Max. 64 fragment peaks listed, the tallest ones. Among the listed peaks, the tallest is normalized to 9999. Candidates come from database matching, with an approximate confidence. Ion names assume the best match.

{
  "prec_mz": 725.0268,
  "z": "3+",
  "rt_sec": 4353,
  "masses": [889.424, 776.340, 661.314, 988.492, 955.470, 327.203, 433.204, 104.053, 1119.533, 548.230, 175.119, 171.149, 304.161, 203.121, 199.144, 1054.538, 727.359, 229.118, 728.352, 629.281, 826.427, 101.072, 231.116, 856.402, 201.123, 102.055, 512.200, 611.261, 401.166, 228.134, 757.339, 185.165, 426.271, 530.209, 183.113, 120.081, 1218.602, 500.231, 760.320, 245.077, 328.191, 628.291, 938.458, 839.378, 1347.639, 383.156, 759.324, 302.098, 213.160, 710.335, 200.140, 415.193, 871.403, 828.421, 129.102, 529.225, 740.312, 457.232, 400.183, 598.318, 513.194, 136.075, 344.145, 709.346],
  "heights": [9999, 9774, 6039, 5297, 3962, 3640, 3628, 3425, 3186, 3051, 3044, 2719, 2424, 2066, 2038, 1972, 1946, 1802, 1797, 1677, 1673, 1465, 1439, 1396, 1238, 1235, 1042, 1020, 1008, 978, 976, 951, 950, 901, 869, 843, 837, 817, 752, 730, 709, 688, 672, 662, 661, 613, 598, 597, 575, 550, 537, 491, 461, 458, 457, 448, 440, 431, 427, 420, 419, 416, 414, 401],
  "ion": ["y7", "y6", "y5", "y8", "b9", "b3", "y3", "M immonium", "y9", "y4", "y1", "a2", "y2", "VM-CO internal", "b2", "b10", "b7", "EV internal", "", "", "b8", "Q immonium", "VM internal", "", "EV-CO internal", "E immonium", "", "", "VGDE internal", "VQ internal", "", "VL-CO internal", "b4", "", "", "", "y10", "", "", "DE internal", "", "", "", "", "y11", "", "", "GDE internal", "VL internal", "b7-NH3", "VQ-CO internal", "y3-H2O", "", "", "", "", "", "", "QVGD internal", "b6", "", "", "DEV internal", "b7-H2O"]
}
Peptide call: VVQVGDEVEVMVLDIDEER
Confidence in the match: 99%
Modifications: none; Chemical formula: C92H153N23O35S; Calculated monoisotopic mass: 2172.0620 Da; Bond coverage: 16 of 18; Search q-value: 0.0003

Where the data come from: Proteins were proteolysed with trypsin.